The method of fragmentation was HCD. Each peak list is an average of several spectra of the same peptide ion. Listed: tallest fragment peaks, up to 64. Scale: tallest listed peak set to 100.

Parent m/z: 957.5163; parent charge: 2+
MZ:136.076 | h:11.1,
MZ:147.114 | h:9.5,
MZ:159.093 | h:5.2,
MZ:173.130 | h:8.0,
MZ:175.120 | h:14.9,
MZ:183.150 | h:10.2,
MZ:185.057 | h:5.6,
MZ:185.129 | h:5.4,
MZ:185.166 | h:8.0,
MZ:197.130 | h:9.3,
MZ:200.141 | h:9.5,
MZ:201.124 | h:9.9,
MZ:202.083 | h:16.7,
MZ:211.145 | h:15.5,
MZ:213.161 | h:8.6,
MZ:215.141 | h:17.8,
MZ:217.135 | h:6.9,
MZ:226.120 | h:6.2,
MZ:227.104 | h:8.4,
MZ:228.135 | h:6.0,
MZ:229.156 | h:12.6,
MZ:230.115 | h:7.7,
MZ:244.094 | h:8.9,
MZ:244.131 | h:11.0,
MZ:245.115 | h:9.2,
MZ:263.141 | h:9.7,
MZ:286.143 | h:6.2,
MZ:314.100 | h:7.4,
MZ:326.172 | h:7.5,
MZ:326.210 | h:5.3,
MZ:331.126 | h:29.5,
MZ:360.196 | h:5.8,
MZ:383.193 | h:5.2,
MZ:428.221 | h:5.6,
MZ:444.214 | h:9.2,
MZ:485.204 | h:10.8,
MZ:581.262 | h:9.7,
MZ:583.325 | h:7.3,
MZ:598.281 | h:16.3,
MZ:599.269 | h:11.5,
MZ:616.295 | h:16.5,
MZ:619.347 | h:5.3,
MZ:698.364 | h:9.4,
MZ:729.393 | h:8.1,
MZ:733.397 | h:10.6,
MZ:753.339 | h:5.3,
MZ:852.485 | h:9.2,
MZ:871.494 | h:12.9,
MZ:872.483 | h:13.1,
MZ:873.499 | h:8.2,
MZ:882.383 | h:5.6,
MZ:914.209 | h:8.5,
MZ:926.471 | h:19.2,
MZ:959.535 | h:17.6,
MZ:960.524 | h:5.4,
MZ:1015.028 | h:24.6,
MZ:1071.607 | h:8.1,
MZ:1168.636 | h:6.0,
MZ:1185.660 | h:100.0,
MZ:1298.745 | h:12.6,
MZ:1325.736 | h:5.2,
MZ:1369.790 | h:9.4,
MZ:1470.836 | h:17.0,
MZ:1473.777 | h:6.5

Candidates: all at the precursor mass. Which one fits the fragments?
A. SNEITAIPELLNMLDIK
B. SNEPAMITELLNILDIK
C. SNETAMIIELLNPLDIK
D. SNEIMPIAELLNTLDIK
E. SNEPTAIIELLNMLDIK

Answer: A
Totals of matched b and y ions: 12 for A, 3 for B, 3 for C, 5 for D and 6 for E.

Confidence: confident, 99%
Identified fragments: 147.11 y1, 183.15 int. IP-28, 185.06 b2-17, 185.13 int. AI, 197.13 int. IT-18, 200.14 int. LN-28, 202.08 b2, 211.15 int. IP, 215.14 int. IT, 227.10 int. PE, 228.14 int. LN, 244.09 int. NE, 314.10 b3-17, 331.13 b3, 444.21 b4, 598.28 b6-18, 599.27 b6-17, 616.30 b6, 619.35 y5, 698.36 int. PELLNM, 729.39 b7, 733.40 y6, 1168.64 y10-17, 1185.66 y10, 1298.75 y11, 1369.79 y12, 1470.84 y13